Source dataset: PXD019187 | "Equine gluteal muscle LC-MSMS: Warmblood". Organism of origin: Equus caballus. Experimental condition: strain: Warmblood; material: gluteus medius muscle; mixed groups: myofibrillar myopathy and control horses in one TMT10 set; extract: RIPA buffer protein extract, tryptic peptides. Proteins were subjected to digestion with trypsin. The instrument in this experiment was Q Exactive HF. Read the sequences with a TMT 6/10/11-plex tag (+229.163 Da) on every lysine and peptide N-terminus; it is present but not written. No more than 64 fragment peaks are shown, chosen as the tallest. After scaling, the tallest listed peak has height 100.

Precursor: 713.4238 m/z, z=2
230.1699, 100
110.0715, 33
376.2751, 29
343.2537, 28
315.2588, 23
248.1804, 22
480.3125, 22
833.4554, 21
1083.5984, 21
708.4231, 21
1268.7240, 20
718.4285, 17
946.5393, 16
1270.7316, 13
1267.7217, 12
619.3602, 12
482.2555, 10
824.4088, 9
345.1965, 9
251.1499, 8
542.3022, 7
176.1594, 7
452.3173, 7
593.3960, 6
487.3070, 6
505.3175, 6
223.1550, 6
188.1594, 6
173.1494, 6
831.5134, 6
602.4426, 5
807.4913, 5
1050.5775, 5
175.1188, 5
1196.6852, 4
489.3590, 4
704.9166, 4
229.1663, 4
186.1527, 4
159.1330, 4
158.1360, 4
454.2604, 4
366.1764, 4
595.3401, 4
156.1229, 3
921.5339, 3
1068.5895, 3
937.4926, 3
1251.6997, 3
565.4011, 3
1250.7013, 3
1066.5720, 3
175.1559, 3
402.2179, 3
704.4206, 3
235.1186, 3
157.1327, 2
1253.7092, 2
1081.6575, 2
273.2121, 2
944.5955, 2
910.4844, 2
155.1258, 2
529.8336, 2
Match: IHLDVNEK
Match confidence: very high
Elemental formula: C58[13C]8H110N14[15N]2O18
Calculated monoisotopic mass: 1424.8393 Da
Mass error: -4.4 ppm
Share of listed intensity explained: 67%
Cleavages seen: 7 of 7
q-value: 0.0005
Organism: Equus caballus
Order not shown by the fragments: none
Fragment ions: y1 +K at 376.2751, y2 +E at 505.3175, y3 +N at 619.3602, y4 +V at 718.4285, y5 +D at 833.4554, y6 +L at 946.5393, y7 +H at 1083.5984, y7++ at 542.3022, b1 +I at 343.2537, b2 +H at 480.3125, b3 +L at 593.3960, b4 +D at 708.4231, b5 +V at 807.4913, b6 +N at 921.5339, b7 +E at 1050.5775, y2-H2O at 487.3070, y7-NH3 at 1066.5720, a1 at 315.2588, a2 at 452.3173, a3 at 565.4011, p-H2O++ at 704.4206, p-NH3++ at 704.9166, int(HL-CO) at 223.1550, int(HL) at 251.1499, int(HLD) at 366.1764, immonium H at 110.0715, intact tag at 230.1699